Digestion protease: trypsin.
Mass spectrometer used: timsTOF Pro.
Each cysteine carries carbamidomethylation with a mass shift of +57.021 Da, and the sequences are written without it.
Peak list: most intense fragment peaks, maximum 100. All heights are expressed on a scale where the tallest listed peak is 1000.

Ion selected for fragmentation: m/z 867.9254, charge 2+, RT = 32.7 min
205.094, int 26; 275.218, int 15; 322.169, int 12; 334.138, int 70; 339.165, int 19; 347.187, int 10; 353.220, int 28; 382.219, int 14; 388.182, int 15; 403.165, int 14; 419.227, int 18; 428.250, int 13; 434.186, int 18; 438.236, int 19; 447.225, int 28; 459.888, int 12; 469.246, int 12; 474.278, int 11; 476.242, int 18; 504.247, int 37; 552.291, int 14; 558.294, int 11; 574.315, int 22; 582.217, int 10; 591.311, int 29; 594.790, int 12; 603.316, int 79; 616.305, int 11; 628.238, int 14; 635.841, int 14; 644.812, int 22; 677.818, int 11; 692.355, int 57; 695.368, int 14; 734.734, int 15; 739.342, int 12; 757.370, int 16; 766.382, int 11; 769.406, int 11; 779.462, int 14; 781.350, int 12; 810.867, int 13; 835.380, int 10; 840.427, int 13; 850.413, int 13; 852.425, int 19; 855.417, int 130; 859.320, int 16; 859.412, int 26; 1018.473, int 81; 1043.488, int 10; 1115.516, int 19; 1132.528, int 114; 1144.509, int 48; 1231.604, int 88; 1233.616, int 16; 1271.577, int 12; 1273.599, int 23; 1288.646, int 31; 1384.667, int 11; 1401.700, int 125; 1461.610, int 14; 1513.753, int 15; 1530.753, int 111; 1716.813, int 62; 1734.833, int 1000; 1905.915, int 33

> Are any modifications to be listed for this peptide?
No modification to report.

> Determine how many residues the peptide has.
Number of residues: 15.

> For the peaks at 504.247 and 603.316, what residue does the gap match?
The spacing comes out at 99.069. That corresponds to valine (V), residue mass 99.068.

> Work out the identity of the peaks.
591.311 is y5; 692.355 is y6; 855.417 is y7; 1018.473 is y8; 1132.528 is y9; 1231.604 is y10; 616.305 is y10^2; 644.812 is y11^2; 1401.700 is y12; 1530.753 is y13; 205.094 is b2; 334.138 is b3; 447.225 is b4; 504.247 is b5; 603.316 is b6; 1043.488 is b9; 1144.509 is b10; 1115.516 is y9-NH3; 1271.577 is y11-NH3; 1384.667 is y12-NH3; 757.370 is y13-NH3^2; 419.227 is a4; 859.412 is precursor-NH3^2; 1734.833 is precursor

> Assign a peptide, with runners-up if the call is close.
1) GFELGVNYYTSNDKK | high